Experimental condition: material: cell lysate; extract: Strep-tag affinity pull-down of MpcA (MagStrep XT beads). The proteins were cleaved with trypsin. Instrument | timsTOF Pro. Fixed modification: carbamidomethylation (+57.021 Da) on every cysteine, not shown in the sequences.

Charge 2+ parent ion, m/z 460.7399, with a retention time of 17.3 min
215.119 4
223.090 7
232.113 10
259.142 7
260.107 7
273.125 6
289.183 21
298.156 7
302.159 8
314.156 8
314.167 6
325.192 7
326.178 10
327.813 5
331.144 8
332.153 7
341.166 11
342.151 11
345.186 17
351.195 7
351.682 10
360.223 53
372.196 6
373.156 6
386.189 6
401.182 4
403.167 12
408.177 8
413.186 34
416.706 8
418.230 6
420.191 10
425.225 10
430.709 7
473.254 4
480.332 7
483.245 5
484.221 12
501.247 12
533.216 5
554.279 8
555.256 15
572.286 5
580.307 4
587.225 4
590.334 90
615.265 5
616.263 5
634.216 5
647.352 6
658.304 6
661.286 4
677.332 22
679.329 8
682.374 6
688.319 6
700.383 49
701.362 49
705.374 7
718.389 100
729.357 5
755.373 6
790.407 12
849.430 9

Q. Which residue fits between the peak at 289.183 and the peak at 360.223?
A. The observed gap, 71.040, agrees with the residue mass of alanine (A), 71.037.

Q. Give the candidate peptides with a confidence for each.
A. AMQMVAAAK
Match confidence: 0.99
Other possibilities: -

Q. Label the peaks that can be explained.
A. internal MQ at 260.107, y3 at 289.183, b3 at 331.144, y4 at 360.223, y8-NH3²⁺ at 416.706, y8²⁺ at 425.225, y6 at 590.334, b6-NH3 at 615.265, y7-NH3 at 701.362, y7 at 718.389, y8 at 849.430

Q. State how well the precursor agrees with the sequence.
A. +3.6 ppm, based on a calculated m/z of 460.7382.